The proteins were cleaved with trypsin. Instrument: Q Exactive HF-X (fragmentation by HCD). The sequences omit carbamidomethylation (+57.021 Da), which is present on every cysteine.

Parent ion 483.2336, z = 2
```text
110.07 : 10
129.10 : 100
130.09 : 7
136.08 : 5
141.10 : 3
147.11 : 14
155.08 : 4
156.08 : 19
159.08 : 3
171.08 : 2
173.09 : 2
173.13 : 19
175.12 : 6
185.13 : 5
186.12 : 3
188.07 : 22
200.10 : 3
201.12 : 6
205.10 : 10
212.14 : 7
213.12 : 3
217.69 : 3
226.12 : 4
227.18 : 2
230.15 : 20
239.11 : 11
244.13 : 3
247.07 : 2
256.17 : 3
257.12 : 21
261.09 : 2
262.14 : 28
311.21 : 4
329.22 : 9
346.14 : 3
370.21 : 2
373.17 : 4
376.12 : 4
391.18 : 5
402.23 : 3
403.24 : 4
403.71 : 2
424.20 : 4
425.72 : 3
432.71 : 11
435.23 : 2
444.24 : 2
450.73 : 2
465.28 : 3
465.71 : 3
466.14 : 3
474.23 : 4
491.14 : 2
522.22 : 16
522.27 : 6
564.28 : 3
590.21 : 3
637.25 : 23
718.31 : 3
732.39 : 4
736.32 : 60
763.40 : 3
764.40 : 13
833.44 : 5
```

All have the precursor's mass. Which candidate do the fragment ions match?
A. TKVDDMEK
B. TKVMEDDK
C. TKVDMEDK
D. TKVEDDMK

Answer: C (TKVDMEDK). b and y ions with a match: 8 for A, 7 for B, 10 for C and 6 for D.

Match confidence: near certain
Assigned peaks:
129.10	y1-H2O
736.32	y6
262.14	y2
637.25	y5
230.15	b2
522.22	y4
147.11	y1
432.71	y7 2+
329.22	b3
212.14	b2-H2O
130.09	y1-NH3
391.18	y3
311.21	b3-H2O
373.17	y3-H2O
424.20	y7-NH3 2+
376.12	internal-DME
474.23	p-H2O 2+
346.14	internal-VDM
244.13	y2-H2O
213.12	b2-NH3
718.31	y6-H2O
444.24	b4
491.14	internal-DMED